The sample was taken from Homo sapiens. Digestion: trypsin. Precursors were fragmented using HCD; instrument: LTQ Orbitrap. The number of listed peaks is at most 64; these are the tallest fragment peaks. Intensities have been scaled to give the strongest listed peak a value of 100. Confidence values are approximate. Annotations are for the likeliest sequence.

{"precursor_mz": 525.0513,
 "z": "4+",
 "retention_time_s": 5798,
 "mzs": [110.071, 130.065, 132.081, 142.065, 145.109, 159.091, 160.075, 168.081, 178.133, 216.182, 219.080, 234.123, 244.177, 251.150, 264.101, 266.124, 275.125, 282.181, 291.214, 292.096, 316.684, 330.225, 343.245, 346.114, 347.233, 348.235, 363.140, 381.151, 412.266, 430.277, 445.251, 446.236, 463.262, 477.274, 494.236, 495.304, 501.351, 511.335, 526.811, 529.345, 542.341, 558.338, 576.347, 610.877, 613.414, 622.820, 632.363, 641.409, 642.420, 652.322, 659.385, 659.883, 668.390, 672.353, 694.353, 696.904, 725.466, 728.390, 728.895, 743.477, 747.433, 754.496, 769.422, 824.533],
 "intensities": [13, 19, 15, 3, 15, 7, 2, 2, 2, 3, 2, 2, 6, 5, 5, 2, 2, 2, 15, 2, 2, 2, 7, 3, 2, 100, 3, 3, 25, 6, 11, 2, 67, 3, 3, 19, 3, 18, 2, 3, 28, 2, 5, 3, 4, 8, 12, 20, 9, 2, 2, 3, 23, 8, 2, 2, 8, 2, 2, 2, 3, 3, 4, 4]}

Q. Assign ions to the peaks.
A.
* 291.21 = y1
* 348.24 = y2
* 463.26 = y3
* 576.35 = y4
* 728.39 = y11^2
* 244.18 = b1
* 343.25 = b2
* 430.28 = b3
* 529.35 = b4
* 743.48 = b6
* 610.88 = b10^2
* 668.39 = b11^2
* 330.23 = y2-H2O
* 445.25 = y3-H2O
* 446.24 = y3-NH3
* 558.34 = y4-H2O
* 412.27 = b3-H2O
* 511.34 = b4-H2O
* 725.47 = b6-H2O
* 824.53 = b7-H2O
* 659.39 = b11-H2O^2
* 659.88 = b11-NH3^2
* 216.18 = a1
* 501.35 = a4
* 251.15 = internal-LH
* 266.12 = internal-HQ
* 381.15 = internal-HQD
* 494.24 = internal-LHQD
* 110.07 = Imm-H
* 159.09 = Imm-W
* 145.11 = cleaved tag
* 728.90 = y11^2 iso1

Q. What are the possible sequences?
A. (itraq4)-VVSVLTVLHQDWLN(deam)GK(itraq4) (confident, 99%)